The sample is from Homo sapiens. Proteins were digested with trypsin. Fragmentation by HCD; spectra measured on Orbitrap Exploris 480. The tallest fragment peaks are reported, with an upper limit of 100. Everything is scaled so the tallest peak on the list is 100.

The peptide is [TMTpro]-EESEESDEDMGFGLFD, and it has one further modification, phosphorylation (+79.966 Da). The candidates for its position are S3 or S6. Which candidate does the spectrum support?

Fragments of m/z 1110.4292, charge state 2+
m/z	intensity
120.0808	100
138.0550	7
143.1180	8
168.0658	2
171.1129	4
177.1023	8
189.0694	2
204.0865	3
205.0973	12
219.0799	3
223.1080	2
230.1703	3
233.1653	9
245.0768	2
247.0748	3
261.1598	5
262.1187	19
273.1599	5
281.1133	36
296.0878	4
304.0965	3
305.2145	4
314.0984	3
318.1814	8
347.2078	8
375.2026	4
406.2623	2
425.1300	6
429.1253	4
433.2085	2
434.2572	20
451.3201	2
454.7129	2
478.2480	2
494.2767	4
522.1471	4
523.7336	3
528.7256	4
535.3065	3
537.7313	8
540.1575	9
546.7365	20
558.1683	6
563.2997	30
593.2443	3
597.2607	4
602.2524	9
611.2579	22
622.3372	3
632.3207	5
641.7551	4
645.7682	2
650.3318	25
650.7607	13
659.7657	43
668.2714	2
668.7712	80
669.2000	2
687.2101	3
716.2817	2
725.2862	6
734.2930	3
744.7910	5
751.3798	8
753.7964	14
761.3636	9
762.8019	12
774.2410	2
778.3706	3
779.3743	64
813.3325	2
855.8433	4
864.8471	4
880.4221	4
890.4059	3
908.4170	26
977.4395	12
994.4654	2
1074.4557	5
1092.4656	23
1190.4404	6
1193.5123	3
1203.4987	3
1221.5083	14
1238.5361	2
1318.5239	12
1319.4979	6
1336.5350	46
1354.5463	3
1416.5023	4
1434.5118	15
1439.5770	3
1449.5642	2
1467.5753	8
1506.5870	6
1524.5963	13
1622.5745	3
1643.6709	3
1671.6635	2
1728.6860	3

There is a fit between b3 at 650.3318, b4 at 779.3743 and b5 at 908.4170 and S6, and none between b3 at 650.3318, b4 at 779.3743 and b5 at 908.4170 and S3. The modification is located at S6, i.e. [TMTpro]-EESEES[Phospho]DEDMGFGLFD.

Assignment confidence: secure, 99%
Peak identities: {"immonium F": 120.0808, "int(GL-CO)": 143.1180, "int(GL)": 171.1129, "int(GF-CO)": 177.1023, "int(MG)": 189.0694, "int(GF)": 205.0973, "int(DM-CO)": 219.0799, "int(LF-CO)": 233.1653, "int(DE)": 245.0768, "int(DM)": 247.0748, "int(LF)": 261.1598, "int(GFG)": 262.1187, "y2": 281.1133, "int(DMG)": 304.0965, "tag ion": 305.2145, "int(FGL)": 318.1814, "int(GFGL)": 375.2026, "a1": 406.2623, "y4-H2O": 433.2085, "b1": 434.2572, "a2": 535.3065, "b2": 563.2997, "a3": 622.3372, "b3-H2O": 632.3207, "b3": 650.3318, "a4": 751.3798, "b4-H2O": 761.3636, "b4": 779.3743, "a5": 880.4221, "b5-H2O": 890.4059, "b5": 908.4170, "b6-H3PO4": 977.4395, "b7-H3PO4": 1092.4656, "b7": 1190.4404, "b8-H3PO4": 1221.5083, "b9-H3PO4": 1336.5350, "b9-H2O": 1416.5023, "b9": 1434.5118, "b10-H3PO4": 1467.5753, "b11-H3PO4": 1524.5963, "b11": 1622.5745, "b12-H3PO4": 1671.6635, "b13-H3PO4": 1728.6860}